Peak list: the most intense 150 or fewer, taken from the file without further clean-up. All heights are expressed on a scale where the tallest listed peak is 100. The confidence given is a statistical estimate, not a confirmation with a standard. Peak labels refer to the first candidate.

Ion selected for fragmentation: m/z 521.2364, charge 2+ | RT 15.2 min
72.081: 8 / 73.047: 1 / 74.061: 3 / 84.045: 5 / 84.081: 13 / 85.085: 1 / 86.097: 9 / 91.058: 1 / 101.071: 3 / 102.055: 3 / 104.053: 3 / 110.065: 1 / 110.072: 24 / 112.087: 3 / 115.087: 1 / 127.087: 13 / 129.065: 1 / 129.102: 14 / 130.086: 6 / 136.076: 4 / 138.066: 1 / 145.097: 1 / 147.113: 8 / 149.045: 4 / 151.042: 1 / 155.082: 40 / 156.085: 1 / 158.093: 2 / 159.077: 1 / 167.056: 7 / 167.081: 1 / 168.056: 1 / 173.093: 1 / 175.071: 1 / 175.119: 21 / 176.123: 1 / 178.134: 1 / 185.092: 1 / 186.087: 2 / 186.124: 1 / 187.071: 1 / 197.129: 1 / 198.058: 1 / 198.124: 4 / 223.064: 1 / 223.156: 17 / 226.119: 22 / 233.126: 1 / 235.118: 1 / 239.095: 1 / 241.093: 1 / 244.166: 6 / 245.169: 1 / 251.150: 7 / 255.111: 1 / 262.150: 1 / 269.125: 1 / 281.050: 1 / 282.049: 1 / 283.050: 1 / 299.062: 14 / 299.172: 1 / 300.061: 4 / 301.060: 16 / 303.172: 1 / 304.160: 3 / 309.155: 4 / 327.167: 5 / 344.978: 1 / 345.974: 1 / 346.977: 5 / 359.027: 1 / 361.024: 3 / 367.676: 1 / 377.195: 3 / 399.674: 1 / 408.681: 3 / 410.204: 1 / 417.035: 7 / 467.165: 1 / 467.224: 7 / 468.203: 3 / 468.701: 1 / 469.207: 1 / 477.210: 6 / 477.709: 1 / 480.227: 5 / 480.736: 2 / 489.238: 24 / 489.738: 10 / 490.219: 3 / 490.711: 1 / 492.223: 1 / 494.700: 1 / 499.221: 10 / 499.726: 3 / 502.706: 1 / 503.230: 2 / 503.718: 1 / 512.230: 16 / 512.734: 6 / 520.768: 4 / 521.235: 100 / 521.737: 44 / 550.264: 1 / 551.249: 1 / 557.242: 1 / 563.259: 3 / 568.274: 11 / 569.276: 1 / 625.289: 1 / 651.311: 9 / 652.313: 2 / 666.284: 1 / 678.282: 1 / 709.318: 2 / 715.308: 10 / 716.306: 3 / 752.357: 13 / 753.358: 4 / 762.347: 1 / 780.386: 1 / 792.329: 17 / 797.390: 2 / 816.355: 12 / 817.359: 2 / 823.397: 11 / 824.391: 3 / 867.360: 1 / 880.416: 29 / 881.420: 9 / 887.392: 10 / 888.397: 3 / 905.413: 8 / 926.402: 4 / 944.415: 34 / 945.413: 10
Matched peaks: 521.235 parent++ | 521.737 parent++ iso1 | 155.082 b2 | 944.415 y8 | 880.416 y8-CH4SO | 489.238 parent-CH4SO++ | 226.119 b3 | 175.119 y1 | 512.230 parent-H2O++ | 127.087 a2 | 752.357 y6-CH4SO | 816.355 y6 | 568.274 y4 | 823.397 y7-CH4SO | 945.413 y8 iso1 | 715.308 y5 | 887.392 y7 | 489.738 parent-CH4SO++ iso1 | 651.311 y5-CH4SO | 881.420 y8-CH4SO iso1 | 467.224 y3 | 512.734 parent-H2O++ iso1 | 84.045 Imm-E-H2O | 327.167 b4 | 753.358 y6-CH4SO iso1 | 309.155 b4-H2O | 136.076 Imm-Y | 926.402 y8-H2O | 198.124 a3 | 408.681 y6++ | 112.087 Imm-R-NH3 | 74.061 Imm-T | 716.306 y5 iso1 | 104.053 Imm-M | 102.055 Imm-E | 888.397 y7 iso1 | 304.160 y2 | 652.313 y5-CH4SO iso1 | 158.093 y1-NH3 | 817.359 y6 iso1 | 399.674 y6-H2O++ | 410.204 b5-CH4SO | 867.360 b8 | 550.264 y4-H2O | 551.249 y4-NH3 | 569.276 y4 iso1 | 557.242 b6-H2O | 176.123 y1 iso1 | 299.172 a4 | 156.085 b2 iso1
Call: PGATM[Oxidation]TYER (99%)
Modified residues: oxidation on M5
Error: -1.4 ppm
Matched intensity: 63%
Backbone bonds with an ion: 8 of 8
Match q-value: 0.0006
Residues the ladder does not order: none

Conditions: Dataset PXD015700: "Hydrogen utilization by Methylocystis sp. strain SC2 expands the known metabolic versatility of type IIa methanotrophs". The sample comes from Methylocystis hydrogenophila. Recorded for this sample: strain: SC2; material: cells. Proteolysis: trypsin. Spectra from Q Exactive.